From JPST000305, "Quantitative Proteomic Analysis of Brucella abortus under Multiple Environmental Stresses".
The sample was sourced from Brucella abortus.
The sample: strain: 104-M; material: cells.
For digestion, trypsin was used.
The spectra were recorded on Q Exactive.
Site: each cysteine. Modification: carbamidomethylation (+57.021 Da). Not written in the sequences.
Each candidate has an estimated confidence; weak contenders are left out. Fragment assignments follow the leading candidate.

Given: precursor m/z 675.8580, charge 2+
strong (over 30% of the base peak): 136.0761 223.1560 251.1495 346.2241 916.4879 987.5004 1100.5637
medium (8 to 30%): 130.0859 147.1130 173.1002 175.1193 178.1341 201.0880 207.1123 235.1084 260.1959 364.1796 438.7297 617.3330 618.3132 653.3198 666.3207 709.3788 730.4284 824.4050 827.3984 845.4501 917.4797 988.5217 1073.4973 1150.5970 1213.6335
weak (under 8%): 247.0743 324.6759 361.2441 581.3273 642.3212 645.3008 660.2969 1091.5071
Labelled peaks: 147.1130 (y1 +K), 260.1959 (y2 +I), 361.2441 (y3 +T), 581.3273 (y5 +GY), 709.3788 (y6 +Q), 824.4050 (y7 +D), 1100.5637 (y9 +LY), 1213.6335 (y10 +L), 251.1495 (b2 +HL), 642.3212 (b5 +LYD), 827.3984 (b7 +QG), 1091.5071 (b9 +YT), 130.0859 (y1-NH3), 346.2241 (b3-H2O), 1073.4973 (b9-H2O), 223.1560 (a2), 136.0761 (Imm-Y)
Assignment: HLLYDQGYTIK
How sure: confident, 99%
Modified residues: none | Elemental formula: C63H95N15O18 | Mass error: +2.6 ppm | Share of listed intensity explained: 55% | Organism: Brucella abortus | Observed mass: 1349.701 Da